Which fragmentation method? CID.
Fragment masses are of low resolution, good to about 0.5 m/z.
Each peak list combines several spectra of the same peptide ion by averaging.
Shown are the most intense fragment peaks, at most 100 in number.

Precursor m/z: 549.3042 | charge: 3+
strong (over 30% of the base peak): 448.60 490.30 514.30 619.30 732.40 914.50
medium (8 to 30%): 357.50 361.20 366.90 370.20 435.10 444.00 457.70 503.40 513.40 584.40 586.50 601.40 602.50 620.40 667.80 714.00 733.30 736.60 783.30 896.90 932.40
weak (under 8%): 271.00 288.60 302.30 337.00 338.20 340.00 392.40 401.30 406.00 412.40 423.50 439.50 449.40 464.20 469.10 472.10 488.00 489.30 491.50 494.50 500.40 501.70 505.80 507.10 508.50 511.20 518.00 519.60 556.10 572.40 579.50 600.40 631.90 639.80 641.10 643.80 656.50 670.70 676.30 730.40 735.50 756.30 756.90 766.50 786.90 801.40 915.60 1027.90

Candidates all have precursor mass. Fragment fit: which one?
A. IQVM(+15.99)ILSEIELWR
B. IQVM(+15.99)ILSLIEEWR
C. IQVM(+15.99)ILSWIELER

Candidate B: IQVM(+15.99)ILSLIEEWR. Matched fragment ions of the b and y series: 10 for A, 15 for B and 8 for C.

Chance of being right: 99%
Fragment assignments:
361.20,y2
490.30,y3
619.30,y4
732.40,y5
366.90,y5++
932.40,y7
601.40,b5
801.40,b7
914.50,b8
514.30,b9++
736.60,b12++
584.40,b5-NH3
457.70,b8++ or y7-H2O++
602.50,b5 13C
620.40,y4 13C
733.30,y5 13C
915.60,b8 13C